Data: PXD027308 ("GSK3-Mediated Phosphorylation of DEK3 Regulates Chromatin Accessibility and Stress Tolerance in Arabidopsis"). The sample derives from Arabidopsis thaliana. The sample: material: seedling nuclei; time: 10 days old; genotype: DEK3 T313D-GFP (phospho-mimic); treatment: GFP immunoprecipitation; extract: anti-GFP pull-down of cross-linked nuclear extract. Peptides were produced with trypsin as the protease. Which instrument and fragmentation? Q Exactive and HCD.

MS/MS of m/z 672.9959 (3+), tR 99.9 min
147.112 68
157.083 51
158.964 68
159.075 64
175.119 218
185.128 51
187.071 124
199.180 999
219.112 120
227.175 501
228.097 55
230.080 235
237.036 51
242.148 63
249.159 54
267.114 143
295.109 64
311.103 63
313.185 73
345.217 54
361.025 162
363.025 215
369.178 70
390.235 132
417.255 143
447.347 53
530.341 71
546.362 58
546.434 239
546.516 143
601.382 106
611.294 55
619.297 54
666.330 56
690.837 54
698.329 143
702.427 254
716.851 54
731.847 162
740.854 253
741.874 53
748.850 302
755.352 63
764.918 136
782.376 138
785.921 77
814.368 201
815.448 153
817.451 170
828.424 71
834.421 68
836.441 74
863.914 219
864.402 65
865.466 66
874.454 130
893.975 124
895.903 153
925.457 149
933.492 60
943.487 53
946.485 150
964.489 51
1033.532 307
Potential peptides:
#1 LLYMTGTGM(ox)SEDTALNKR: 0.95
Molecular formula: C84H141N23O30S2
Mass error: +0.1 ppm
Share of listed intensity explained: 52%
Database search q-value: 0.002
Precursor neutral mass: 2015.966 Da
Residues whose order the peaks leave open: G6-T7, G8-M9, N16-K17
Interpreted peaks: 199.180 is a2; 227.175 is b2; 1033.532 is y9; 748.850 is y14^2; 702.427 is y6; 175.119 is y1; 814.368 is y15^2; 817.451 is y7; 895.903 is y16^2; 946.485 is y8; 417.255 is y3; 267.114 is int YM-CO; 698.329 is y13^2; 782.376 is y15-CH4SO^2; 390.235 is b3; 601.382 is y5; 530.341 is y4; 295.109 is int YM; 159.075 is int TG; 666.330 is y13-CH4SO^2; 619.297 is y11^2; 716.851 is y14-CH4SO^2; 185.128 is int AL